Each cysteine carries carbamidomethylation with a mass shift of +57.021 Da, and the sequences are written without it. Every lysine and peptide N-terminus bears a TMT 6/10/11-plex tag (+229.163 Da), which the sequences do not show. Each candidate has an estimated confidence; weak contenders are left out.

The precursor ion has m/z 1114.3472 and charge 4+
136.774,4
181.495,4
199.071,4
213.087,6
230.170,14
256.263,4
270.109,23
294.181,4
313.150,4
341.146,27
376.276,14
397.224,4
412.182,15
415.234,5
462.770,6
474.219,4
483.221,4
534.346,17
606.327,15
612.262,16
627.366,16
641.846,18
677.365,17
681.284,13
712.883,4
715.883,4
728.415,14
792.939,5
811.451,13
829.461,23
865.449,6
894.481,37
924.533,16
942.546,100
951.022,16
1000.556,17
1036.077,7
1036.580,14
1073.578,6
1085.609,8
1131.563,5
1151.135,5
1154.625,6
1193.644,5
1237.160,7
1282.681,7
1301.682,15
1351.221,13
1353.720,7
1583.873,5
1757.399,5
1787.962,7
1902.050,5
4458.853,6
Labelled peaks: 376.276 (y1), 534.346 (y3), 865.449 (y6), 1583.873 (y10), 1787.962 (y12), 894.481 (y12++), 951.022 (y13++), 1000.556 (y14++), 1036.077 (y15++), 1085.609 (y16++), 1193.644 (y18++), 1237.160 (y19++), 1301.682 (y20++), 1351.221 (y21++), 627.366 (b5), 728.415 (b6), 829.461 (b7), 942.546 (b8), 1154.625 (b10), 1282.681 (b12), 1353.720 (b13), 811.451 (b7-H2O), 924.533 (b8-H2O), 213.087 (internal PD), 270.109 (internal PDG), 341.146 (internal PDGA), 412.182 (internal PDGAA), 483.221 (internal PDGAAA), 230.170 (cleaved tag), 1036.580 (y15++ isotope)
Call: TGPAATTLPDGAAAESLVESSEVAVIGFFKDVESDSAK (0.99)
Mods: only the fixed ones
Explained intensity: 74%
Cleavages seen: 20 of 37
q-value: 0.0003
Residues whose order the peaks leave open: T1-A5, P9-D10, G11-A12, A14-L17, S21-E22, G27-F28, F29-V32, E33-D35, S36-A37

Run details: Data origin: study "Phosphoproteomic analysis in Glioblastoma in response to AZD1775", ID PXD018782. Sample from Homo sapiens. Cleaved with trypsin. Peptide fragmentation: HCD.